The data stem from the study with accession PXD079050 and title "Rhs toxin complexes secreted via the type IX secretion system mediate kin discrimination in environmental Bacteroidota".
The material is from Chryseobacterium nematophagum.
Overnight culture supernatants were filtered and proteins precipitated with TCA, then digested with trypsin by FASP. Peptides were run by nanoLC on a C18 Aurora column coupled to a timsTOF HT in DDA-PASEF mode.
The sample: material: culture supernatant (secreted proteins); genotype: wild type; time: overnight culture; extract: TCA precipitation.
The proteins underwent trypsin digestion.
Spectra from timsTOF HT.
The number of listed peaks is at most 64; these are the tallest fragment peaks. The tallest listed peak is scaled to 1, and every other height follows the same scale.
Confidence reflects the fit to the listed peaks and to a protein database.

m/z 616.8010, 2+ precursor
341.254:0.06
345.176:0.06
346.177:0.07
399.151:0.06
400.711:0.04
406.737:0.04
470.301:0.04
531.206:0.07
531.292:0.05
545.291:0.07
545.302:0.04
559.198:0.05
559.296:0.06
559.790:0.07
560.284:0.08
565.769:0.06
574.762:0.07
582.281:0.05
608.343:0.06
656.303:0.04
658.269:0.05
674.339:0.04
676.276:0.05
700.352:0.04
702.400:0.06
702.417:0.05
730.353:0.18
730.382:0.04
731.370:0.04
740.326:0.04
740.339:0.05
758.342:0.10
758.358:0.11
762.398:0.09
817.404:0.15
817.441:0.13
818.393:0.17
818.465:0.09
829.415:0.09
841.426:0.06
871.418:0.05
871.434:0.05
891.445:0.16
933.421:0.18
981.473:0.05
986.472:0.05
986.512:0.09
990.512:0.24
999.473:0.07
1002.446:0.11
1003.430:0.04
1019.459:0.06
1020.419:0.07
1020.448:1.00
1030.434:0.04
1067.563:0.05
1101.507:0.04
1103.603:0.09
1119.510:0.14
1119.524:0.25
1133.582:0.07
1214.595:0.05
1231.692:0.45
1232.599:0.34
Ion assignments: 345.176: y3 | 545.291: y5 | 674.339: y6 | 731.370: y7 | 818.393: y8 | 933.421: y9 | 1020.448: y10 | 1119.510: y11 | 1002.446: y10-H2O | 1003.430: y10-NH3 | 1101.507: y11-H2O | 1232.599: precursor
Possible sequences:
- IVSDSGETVN(-nh3)TK, probability 0.70